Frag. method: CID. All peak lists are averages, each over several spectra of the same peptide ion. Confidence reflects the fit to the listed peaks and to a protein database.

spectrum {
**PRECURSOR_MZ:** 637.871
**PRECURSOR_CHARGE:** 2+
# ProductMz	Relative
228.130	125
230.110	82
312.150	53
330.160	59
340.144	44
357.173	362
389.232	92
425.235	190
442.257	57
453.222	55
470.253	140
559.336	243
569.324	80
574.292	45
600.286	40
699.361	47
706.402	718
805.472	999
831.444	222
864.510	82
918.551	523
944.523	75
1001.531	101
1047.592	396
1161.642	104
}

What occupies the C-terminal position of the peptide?
K = lysine.

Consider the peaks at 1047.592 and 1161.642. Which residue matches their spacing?
Measured gap 114.050 versus residue mass 114.043: a match to asparagine (N).

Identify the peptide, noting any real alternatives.
LNEIVFGILEK, almost certain, 99%

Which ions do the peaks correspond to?
b2 (228.130) | b3-17 (340.144) | b3 (357.173) | y3 (389.232) | a4 (442.257) | b4-17 (453.222) | b4 (470.253) | y5 (559.336) | b5 (569.324) | b6-17 (699.361) | y6 (706.402) | y7 (805.472) | y8 (918.551) | y9 (1047.592) | y10 (1161.642)

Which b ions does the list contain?
b2, b3, b4 and b5.

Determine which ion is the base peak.
The peak at m/z 805.472 belongs to y7, i.e. the last 7 residues (VFGILEK), charge 1+.